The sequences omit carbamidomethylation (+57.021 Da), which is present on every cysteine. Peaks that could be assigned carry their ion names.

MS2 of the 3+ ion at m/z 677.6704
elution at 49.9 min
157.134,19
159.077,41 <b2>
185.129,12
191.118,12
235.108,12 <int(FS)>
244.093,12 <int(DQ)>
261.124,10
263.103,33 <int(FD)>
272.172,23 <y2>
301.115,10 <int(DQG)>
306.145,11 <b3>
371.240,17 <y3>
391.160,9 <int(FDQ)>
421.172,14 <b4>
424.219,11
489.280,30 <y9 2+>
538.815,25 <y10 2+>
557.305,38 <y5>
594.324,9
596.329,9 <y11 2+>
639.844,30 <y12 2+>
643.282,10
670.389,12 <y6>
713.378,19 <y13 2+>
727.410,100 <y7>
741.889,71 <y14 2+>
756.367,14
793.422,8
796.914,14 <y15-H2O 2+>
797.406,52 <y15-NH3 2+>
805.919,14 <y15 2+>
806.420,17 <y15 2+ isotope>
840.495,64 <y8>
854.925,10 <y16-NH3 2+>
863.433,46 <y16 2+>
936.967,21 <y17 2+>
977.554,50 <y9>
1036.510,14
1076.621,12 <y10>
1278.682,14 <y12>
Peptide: SAFDQGFSDVHLGIGEVPR
Estimated confidence: confident
Modified residues: none; Matched intensity: 87%; Cleavages seen: 15 of 18; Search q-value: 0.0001; Protein: Twitching mobility protein (pilT, P74349); Position in protein: 86-104; Protein's organism: Synechocystis sp.; Measured neutral mass: 2029.989 Da

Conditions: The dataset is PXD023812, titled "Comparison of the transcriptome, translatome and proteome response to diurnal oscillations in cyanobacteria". Sample source (organism): Synechocystis sp. PCC 6803 substr. GT-I. Sample details: strain: PCC 6803 substrain GT-I; material: cells; medium: BG-11; setting: turbidostat photobioreactor, artificial day-night light regime, 7% CO2. Protease: trypsin. The peptide ions were fragmented by HCD; the mass spectrometer was Q Exactive HF.